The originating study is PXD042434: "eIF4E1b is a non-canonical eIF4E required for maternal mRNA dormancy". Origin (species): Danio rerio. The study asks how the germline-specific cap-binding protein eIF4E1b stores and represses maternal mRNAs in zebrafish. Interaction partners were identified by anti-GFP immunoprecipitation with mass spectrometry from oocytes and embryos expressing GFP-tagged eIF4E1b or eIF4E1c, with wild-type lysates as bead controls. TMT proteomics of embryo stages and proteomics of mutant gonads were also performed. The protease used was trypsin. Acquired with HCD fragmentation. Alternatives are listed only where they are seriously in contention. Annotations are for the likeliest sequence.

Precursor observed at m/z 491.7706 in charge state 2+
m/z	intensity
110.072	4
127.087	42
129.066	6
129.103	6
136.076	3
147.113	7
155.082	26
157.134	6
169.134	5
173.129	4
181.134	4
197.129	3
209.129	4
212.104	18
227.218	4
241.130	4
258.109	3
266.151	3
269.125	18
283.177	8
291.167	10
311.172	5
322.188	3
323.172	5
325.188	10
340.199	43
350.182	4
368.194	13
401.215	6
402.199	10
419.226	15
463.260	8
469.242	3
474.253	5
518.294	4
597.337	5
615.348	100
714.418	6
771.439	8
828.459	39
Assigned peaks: y1 +K (147.113); y3 +GS (291.167); y4 +Q (419.226); y5 +V (518.294); y6 +P (615.348); y7 +V (714.418); y8 +G (771.439); y9 +G (828.459); y10 2+ +P (463.260); b2 +GP (155.082); b3 +G (212.104); b4 +G (269.125); b5 +V (368.194); y1-H2O (129.103); y4-H2O (401.215); y4-NH3 (402.199); y6-H2O (597.337); b5-H2O (350.182); a2 (127.087); a4 (241.130); a5 (340.199); VP-CO internal (169.134); VP internal (197.129); PGGV internal (311.172); PVQ internal (325.188); PVQGS internal (469.242)
Putative peptide: GPGGVPVQGSK, firm, 99%
PTMs: none | Cleavages seen: 9 of 10 | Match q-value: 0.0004 | Protein's organism: Danio rerio | Observed mass: 981.527 Da | Specificity: one end was not made by the enzyme